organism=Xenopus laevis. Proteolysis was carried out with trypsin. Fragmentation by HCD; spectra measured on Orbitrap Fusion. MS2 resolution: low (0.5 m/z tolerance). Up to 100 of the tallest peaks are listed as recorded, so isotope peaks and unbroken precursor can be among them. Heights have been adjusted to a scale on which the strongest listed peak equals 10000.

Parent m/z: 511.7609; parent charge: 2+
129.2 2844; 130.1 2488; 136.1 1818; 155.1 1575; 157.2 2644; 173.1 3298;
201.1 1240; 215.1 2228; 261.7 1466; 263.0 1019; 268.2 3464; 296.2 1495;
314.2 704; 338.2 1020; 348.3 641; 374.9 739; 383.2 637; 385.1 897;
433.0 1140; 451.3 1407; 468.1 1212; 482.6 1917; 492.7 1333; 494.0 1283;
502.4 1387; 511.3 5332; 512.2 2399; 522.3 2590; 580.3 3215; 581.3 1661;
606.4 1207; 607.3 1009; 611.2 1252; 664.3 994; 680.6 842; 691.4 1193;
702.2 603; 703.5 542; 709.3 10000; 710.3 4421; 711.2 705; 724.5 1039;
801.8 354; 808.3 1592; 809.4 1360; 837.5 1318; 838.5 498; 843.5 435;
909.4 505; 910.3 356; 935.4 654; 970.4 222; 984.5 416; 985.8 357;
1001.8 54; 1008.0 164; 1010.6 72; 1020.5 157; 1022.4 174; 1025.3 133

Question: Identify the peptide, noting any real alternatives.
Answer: [Acetyl]-ATVEELYR (near certain)

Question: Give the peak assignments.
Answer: imm. Y = 136.1, y1-H2O+ = 157.2, b2+ = 215.1, b3-H2O+ = 296.2, b3+ = 314.2, y2+ = 338.2, y3+ = 451.3, y4+ = 580.3, y5+ = 709.3, y5+ 13C = 710.3, y6+ = 808.3, y7+ = 909.4, y7+ 13C = 910.3

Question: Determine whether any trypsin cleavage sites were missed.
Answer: There are none.

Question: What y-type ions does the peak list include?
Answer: y2, y3, y4, y5, y6 and y7.

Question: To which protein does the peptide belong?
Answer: Apoptosis inhibitor 5-A (api5-a, Q6DDM4), residues 2 to 9; the same sequence is also encoded elsewhere (other genes: 1).

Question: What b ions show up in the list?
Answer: b2 and b3.